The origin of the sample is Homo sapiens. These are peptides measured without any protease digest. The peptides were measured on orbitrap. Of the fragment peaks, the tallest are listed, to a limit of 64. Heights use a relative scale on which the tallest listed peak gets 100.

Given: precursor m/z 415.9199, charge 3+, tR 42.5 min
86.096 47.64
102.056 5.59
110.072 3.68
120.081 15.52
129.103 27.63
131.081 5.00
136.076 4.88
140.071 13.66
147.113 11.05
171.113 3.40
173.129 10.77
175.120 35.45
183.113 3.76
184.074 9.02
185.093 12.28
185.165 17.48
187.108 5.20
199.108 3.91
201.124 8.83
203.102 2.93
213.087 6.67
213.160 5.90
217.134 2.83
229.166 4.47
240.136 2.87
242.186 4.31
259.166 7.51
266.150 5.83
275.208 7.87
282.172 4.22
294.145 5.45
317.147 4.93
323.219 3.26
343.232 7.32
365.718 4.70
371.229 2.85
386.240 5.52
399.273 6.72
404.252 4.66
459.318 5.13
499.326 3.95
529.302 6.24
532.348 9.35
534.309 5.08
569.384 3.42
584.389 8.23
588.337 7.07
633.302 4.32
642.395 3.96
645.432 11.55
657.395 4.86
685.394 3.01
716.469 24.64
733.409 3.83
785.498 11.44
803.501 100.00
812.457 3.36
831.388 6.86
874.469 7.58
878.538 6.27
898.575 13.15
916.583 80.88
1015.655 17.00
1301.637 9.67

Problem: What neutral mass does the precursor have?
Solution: 1244.738 Da, i.e. (m/z − 1.00728) × 3.

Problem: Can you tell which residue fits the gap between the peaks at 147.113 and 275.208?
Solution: The two peaks differ by 128.095; this matches lysine (K), residue mass 128.095.

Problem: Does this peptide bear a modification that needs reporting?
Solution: Modifications to report: none.

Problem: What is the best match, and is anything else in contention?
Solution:
1. ETVLSALKEKK (99%)

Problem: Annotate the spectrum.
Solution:
86.10 L/I immonium
102.06 a(1)
129.10 y(1)-H2O
147.11 y(1)
173.13 internal TV-CO
183.11 internal TV-H2O
185.17 internal VL-CO
201.12 internal TV
203.10 a(2)
213.09 b(2)-H2O
213.16 internal VL
242.19 internal LK
275.21 y(2)
323.22 y(5)²⁺
371.23 internal LKE
386.24 y(3)-H2O
404.25 y(3)
499.33 y(9)-H2O²⁺
532.35 y(4)
645.43 y(5)
716.47 y(6)
785.50 y(7)-H2O
803.50 y(7)
898.58 y(8)-H2O
916.58 y(8)
1015.66 y(9)